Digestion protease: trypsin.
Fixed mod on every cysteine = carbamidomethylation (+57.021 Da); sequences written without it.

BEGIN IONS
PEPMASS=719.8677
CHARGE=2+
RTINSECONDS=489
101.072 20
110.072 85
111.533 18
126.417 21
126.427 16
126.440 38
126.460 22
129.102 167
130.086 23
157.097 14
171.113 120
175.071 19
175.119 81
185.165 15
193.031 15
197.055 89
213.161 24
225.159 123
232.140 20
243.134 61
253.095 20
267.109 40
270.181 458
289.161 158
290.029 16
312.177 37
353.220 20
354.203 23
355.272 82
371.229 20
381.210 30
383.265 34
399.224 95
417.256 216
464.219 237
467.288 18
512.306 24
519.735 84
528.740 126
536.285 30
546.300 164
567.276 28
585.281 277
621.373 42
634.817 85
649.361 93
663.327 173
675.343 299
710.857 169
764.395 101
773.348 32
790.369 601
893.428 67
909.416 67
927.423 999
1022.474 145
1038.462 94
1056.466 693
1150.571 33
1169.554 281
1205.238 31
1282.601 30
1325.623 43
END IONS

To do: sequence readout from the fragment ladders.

At charge 2+, a precursor m/z of 719.8677 gives a neutral mass of 1437.721 Da.

The y series is read from the C-terminus and starts from water plus a proton (19.018):
y1 175.119: +156.101 = R
y2 232.140: +57.021 = G
y3 289.161: +57.021 = G
y4 417.256: +128.095 = K
y5 546.300: +129.044 = E
y6 675.343: +129.043 = E
y7 790.369: +115.026 = D
y8 927.423: +137.054 = H
y9 1056.466: +129.043 = E
y10 1169.554: +113.088 = L/I
From the last y ion to the intact peptide (MH+): 269.17 = a gap consistent with L/I + R

From a start of one proton (1.007), the b ions read from the N-terminal end:
b2 171.113: +170.106 = a gap consistent with A + V, or G + L/I
b3 270.181: +99.068 = V
b4 383.265: +113.084 = L/I
b5 512.306: +129.041 = E
b6 649.361: +137.055 = H
b7 764.395: +115.034 = D
b8 893.428: +129.033 = E
b9 1022.474: +129.046 = E
b10 1150.571: +128.097 = K
Remainder from the last b ion to MH+ minus water: 270.15 = a gap consistent with N + R

Combined: <170.106>VLEHDEEKGGR. These steps give only the mass of each gap. Each L may be isoleucine.

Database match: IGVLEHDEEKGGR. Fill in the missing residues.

Gap 170.106 -> IG (170.106)
Its calculated mass is 1437.721 Da, and the precursor gives 1437.721.

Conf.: firm, 99%
Identified fragments: 110.072 immonium H, 129.102 int(GV-CO), 157.097 int(GV), 171.113 b2, 175.119 y1, 185.165 int(VL-CO), 213.161 int(VL), 232.140 y2, 243.134 int(LE), 253.095 int(HD), 267.109 int(EH), 270.181 b3, 289.161 y3, 355.272 a4, 383.265 b4, 399.224 int(GVLE), 417.256 y4, 464.219 y8 2+, 512.306 b5, 519.735 y9-H2O 2+, 528.740 y9 2+, 546.300 y5, 567.276 b10-NH3 2+, 585.281 y10 2+, 621.373 a6, 634.817 y11 2+, 649.361 b6, 663.327 y12 2+, 675.343 y6, 710.857 precursor-H2O 2+, 764.395 b7, 773.348 y7-NH3, 790.369 y7, 893.428 b8, 909.416 y8-H2O, 927.423 y8, 1022.474 b9, 1038.462 y9-H2O, 1056.466 y9, 1150.571 b10, 1169.554 y10, 1325.623 y12